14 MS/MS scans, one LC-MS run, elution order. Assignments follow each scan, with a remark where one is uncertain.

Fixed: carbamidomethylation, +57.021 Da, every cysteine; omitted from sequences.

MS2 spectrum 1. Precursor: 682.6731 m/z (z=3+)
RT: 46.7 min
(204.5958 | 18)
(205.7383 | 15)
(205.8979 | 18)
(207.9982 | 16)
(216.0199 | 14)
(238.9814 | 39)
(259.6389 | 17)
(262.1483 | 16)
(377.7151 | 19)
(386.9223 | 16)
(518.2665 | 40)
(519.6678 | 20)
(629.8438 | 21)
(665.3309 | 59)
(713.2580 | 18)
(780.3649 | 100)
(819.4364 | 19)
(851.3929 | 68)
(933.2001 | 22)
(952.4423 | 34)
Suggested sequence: AKALYQAEAFTADFQQSR as its M+1 isotope
Confidence: good, 85%
Other candidates: something else (speculative, 15%)
Peak labels:
780.3649	y6
851.3929	y7
665.3309	y5
518.2665	y4
952.4423	y8
259.6389	y4++
262.1483	y2

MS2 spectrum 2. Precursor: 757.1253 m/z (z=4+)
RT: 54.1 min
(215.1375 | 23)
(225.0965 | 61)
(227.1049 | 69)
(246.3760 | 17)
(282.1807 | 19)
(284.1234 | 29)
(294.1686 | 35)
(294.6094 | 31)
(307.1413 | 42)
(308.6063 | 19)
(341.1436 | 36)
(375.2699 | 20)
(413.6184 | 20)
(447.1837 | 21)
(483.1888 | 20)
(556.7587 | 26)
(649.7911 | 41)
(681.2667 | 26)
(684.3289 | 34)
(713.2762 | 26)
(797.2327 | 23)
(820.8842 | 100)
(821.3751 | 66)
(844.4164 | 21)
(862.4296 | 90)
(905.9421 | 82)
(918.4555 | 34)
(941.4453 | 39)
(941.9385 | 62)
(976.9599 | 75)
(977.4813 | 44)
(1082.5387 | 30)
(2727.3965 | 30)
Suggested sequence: EGKVVYGEPIAAGLGTDGTQYWNKEWR as its M+1 isotope
Confidence: good, 90%
Peak labels:
820.8842	y13++
862.4296	b8
976.9599	y17++
941.9385	y16++ iso1
941.4453	y16++
918.4555	y6
684.3289	y10++
284.1234	int. GEP
447.1837	int. YGEP
844.4164	b8-H2O
282.1807	int. PIA

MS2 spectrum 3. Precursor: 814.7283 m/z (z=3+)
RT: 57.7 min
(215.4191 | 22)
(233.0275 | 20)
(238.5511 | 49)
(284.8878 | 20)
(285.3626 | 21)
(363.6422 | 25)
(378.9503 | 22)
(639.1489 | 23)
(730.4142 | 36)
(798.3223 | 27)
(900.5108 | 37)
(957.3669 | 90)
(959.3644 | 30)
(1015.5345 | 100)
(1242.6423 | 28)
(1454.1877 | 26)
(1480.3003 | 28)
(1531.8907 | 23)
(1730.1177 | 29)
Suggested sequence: DGTSHPAMCLQNIDGLNLENLK as its M+2 isotope
Confidence: tentative, 60%
Other candidates: something else (tentative, 40%)
Peak labels:
1015.5345	y9
957.3669	b9
900.5108	y8
730.4142	y6

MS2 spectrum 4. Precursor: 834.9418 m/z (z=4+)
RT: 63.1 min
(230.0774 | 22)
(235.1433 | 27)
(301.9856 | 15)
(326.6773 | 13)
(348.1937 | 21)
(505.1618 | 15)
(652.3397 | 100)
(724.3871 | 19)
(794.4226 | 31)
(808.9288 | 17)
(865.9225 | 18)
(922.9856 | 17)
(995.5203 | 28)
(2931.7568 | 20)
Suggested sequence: ALYVSDKLQAGTVFINTYNKTDVAAPFGGFK as its M+1 isotope
Confidence: tentative, 55%
Other candidates: something else (tentative, 45%)
Peak labels:
652.3397	y6
794.4226	y8
995.5203	y18++
348.1937	b3
326.6773	y6++

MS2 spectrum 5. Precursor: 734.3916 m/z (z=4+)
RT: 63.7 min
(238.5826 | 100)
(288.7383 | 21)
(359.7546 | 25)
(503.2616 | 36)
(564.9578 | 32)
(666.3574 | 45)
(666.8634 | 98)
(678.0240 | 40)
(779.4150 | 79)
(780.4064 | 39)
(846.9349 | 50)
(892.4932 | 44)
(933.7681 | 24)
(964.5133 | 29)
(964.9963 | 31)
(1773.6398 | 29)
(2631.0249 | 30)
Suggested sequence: ARGPVHVVVAETDYQSFAILYLEQAR as its M+2 isotope
Confidence: tentative, 60%
Other candidates: something else (tentative, 40%)
Peak labels:
666.8634	b13++ iso1
779.4150	y6
846.9349	b16-NH3++
666.3574	b13++
892.4932	y7
503.2616	y4

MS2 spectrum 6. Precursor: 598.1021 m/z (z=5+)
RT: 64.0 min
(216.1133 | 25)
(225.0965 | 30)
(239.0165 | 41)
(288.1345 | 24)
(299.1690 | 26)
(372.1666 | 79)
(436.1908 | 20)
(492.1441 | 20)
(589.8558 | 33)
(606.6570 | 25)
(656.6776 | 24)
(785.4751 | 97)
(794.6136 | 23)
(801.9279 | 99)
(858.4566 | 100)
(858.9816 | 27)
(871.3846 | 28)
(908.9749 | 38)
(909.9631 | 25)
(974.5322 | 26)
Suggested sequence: SHFPESWLWTIEELKEPEKN[Deamidated]GISTK
Confidence: fair, 65%
Other candidates: something else (speculative, 35%)
Peak labels:
858.4566	y15++
801.9279	y14++
372.1666	b3
908.9749	y16++
225.0965	b2
871.3846	b7
974.5322	y9
288.1345	int. WT
436.1908	b7++

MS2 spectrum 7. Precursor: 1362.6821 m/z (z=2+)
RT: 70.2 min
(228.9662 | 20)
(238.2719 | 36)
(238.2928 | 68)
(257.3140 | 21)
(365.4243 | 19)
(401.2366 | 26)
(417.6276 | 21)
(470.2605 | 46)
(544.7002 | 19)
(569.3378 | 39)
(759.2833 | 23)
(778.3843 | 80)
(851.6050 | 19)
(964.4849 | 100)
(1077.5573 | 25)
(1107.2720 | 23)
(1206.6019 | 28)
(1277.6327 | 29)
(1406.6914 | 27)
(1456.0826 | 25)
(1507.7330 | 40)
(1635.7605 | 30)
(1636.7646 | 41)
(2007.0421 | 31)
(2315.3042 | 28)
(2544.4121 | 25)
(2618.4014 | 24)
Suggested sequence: MSVSTLVLQEGATEAEISVTSTQWR as its M+1 isotope
Confidence: good, 90%
Peak labels:
964.4849	y8
778.3843	y6
470.2605	int. VLQE
1507.7330	y13
1277.6327	y11
1206.6019	y10
1406.6914	y12
401.2366	int. VSTL
1077.5573	y9

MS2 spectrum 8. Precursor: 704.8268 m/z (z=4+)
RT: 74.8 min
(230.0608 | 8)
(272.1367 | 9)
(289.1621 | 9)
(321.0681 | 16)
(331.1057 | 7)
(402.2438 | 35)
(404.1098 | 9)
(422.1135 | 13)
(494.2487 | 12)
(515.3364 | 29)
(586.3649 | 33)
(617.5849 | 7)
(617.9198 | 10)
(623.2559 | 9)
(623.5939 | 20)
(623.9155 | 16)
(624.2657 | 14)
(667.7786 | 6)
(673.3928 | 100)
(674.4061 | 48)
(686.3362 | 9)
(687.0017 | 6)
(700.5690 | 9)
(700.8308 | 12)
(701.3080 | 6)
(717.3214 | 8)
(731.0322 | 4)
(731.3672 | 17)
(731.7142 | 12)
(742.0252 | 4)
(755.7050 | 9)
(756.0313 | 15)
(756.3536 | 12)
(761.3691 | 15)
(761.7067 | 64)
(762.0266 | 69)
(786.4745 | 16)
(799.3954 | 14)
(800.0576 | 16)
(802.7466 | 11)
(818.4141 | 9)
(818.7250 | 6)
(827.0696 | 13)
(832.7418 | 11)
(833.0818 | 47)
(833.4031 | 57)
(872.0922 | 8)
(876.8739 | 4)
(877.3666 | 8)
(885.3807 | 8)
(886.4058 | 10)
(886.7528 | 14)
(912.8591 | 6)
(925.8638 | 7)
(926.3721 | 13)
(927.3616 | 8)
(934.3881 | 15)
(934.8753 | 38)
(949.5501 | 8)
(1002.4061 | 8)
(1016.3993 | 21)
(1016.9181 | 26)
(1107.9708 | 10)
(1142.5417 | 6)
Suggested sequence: CCTLPEAQRLPCVEDYLSAILNR with a calcium ion in place of two protons (+37.947 Da); the site is not settled
Confidence: good, 90%
Peak labels:
673.3928	y6
402.2438	y3
586.3649	y5
515.3364	y4
786.4745	y7
321.0681	b2
761.3691	y19+++
934.3881	b15++
422.1135	b3
926.3721	b15-NH3++ iso1
832.7418	y21+++
404.1098	b3-H2O
289.1621	y2
700.5690	prec-NH3++++
272.1367	y2-NH3
949.5501	y8
925.8638	b15-NH3++
876.8739	b14++

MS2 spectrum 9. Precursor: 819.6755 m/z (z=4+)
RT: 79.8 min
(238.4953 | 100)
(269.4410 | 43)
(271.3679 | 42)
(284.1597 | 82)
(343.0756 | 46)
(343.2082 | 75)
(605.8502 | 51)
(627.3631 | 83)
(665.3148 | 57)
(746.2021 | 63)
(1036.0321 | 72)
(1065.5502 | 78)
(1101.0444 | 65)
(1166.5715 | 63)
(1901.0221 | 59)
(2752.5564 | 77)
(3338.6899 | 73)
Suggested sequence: TTVLLADINDFGTVNEIYKTYFQGNLPAR as its M+2 isotope
Confidence: tentative, 55%
Other candidates: TTVLLADIN[Deamidated]DFGTVNEIYKTYFQGNLPAR as its M+1 isotope (speculative, 5%); something else (tentative, 40%)
Peak labels for the first candidate:
627.3631	y6
284.1597	b3-H2O
1065.5502	y9
343.2082	y3
1036.0321	y18++
1101.0444	y19-NH3++

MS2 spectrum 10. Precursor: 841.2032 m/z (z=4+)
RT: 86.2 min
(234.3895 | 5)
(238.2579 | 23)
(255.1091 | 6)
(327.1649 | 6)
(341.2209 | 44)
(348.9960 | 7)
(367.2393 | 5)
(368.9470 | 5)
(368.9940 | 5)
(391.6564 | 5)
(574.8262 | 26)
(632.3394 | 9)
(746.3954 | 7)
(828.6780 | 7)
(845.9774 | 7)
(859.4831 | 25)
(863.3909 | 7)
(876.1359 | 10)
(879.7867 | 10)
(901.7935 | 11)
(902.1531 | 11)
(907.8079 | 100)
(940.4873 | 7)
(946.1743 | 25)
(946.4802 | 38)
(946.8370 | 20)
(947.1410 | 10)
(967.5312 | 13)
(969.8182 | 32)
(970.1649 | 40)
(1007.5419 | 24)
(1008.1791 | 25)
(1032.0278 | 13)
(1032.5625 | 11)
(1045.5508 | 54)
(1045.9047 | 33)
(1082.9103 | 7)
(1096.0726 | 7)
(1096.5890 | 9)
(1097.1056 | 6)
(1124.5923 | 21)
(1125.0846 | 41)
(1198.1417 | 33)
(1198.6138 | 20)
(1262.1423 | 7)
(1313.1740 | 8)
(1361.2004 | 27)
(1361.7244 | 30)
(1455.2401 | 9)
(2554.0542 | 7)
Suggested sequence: VQLLADPTGAFGKETDLLLDDSLVSLFGNRR as its M+1 isotope
Confidence: good, 90%
Peak labels:
907.8079	y25+++
341.2209	b3
1125.0846	y20++ iso1
1198.1417	y21++
969.8182	y27+++
1361.2004	y25++
574.8262	y10++
859.4831	y15++
1007.5419	y28+++
1124.5923	y20++
1198.6138	b23-NH3++
1032.0278	y18++
967.5312	y17++
1096.5890	b11-NH3
632.3394	y11++
1096.0726	y19++
1262.1423	y23++
746.3954	y13++
327.1649	int. PTGA

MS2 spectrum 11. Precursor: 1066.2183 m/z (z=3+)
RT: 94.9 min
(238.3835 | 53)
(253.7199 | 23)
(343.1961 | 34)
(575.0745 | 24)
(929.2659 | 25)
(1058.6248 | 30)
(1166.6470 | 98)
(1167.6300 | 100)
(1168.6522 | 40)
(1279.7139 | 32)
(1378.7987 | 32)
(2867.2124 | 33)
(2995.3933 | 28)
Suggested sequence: TLQIQFNEMMGDFIFVIPALQVAHFQR as its M+3 isotope
Confidence: tentative, 55%
Other candidates: something else (tentative, 45%)
Peak labels:
1166.6470	y10
343.1961	b3
1279.7139	y11
1378.7987	y12

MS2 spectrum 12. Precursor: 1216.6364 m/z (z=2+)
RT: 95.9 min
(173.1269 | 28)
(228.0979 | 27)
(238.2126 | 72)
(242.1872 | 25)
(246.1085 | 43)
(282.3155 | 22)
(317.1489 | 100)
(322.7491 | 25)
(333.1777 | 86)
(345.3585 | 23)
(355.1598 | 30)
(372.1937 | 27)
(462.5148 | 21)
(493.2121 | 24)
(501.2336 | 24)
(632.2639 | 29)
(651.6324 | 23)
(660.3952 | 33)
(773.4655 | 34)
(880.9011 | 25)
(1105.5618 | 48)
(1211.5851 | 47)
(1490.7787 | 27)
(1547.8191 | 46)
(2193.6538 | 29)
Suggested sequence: SSAAMTTYAGIFTDQLLTLLKGE as its M+1 isotope
Confidence: tentative, 60%
Other candidates: something else (tentative, 40%)
Peak labels:
317.1489	b4
333.1777	y3
1105.5618	b21-NH3++
246.1085	b3
773.4655	y7
660.3952	y6
632.2639	b7-H2O
228.0979	b3-H2O
242.1872	int. LK

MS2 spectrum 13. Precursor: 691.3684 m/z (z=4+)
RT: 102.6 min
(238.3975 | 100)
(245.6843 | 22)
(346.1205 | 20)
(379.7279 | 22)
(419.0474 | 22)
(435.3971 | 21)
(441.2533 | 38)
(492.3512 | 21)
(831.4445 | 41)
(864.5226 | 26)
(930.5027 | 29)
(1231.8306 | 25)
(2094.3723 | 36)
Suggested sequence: IVDLMKQLDEDTVFALVNYIFFK as its M+1 isotope
Confidence: tentative, 60%
Other candidates: something else (tentative, 40%)
Peak labels:
831.4445	y6
441.2533	y3
930.5027	y7

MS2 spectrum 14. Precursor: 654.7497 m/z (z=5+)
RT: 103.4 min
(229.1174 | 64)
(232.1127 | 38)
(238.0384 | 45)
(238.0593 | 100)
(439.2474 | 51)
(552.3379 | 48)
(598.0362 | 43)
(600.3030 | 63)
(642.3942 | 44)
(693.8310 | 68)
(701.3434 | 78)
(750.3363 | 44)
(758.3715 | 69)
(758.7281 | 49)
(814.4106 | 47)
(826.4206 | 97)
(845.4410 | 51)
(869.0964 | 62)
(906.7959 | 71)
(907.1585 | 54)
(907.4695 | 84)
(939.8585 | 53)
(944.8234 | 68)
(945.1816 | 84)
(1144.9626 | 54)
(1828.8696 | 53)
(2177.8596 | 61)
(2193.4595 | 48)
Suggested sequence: LDPLIIAFDRPFLMIISDTETAIAPFLAK with a calcium ion in place of two protons (+37.947 Da); the site is not settled
Confidence: tentative, 40%
Other candidates: something else (tentative, 60%)
Peak labels:
701.3434	y13++
906.7959	y24+++
229.1174	b2
600.3030	y11++
869.0964	y23+++
439.2474	b4
845.4410	y22+++
552.3379	b5
814.4106	y15++

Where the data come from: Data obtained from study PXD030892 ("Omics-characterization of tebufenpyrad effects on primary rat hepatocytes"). The biological source of the sample is Rattus norvegicus. Recorded for this sample: treatment: vehicle (DMSO); dose: 0 µM (1% DMSO); time: 24 h. Digestion of the proteins employed trypsin. Instrument | Q Exactive.